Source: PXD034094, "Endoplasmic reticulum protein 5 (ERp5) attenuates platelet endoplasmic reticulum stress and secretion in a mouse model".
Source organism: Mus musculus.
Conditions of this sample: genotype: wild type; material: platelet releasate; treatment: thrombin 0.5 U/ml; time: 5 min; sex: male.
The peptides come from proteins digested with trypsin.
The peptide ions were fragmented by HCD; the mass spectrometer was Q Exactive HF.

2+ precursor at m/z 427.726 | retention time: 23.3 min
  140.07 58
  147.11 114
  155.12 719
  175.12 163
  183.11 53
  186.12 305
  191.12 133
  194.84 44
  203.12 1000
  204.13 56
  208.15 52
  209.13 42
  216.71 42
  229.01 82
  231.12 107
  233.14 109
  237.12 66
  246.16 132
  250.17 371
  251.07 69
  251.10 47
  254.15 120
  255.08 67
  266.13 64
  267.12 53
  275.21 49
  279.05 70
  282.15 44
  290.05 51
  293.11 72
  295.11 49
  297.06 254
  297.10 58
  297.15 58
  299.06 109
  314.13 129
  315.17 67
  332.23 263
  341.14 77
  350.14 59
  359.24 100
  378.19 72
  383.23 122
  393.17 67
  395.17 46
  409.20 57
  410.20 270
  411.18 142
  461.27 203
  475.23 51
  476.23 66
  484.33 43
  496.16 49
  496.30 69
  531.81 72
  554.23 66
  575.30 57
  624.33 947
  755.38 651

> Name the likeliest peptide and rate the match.
#1 VMYEGKK (firm)

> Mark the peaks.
{"147.11": "y1", "275.21": "y2", "332.23": "y3", "461.27": "y4", "624.33": "y5", "755.38": "y6", "378.19": "y6 2+", "231.12": "b2", "203.12": "a2", "297.15": "internal-EGK-H2O", "315.17": "internal-EGK", "350.14": "internal-YEG"}

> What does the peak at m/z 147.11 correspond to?
m/z 147.11 corresponds to y1, i.e. the last residue (K), charge 1+.